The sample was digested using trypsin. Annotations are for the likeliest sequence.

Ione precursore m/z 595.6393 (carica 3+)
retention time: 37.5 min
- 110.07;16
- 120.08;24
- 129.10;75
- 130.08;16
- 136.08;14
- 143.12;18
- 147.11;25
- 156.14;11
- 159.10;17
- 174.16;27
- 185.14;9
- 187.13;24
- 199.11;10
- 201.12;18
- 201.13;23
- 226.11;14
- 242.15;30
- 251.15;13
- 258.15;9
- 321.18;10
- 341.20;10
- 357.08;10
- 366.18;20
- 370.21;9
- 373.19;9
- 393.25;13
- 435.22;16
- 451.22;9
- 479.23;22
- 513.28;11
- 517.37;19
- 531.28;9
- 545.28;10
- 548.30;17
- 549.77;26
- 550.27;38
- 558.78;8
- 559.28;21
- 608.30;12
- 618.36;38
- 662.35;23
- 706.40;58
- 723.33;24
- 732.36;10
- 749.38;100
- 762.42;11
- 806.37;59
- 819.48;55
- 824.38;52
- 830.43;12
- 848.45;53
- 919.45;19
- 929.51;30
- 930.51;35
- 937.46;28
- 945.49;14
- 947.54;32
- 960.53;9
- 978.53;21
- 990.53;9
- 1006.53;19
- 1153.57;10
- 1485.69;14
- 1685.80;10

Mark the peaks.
[(321.18, "y_3+"), (435.22, "y_4+"), (548.30, "y_5+"), (662.35, "y_6+"), (749.38, "y_7+"), (848.45, "y_8+"), (251.15, "b_2+"), (366.18, "b_3+"), (608.30, "b_5+"), (723.33, "b_6+"), (824.38, "b_7+"), (937.46, "b_8+"), (531.28, "y_5-NH3+"), (732.36, "y_7-NH3+"), (830.43, "y_8-H2O+"), (806.37, "b_7-H2O+"), (919.45, "b_8-H2O+"), (110.07, "immonium H")]

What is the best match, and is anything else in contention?
IHDIEDTLVSNLNSSK
Conf.: secure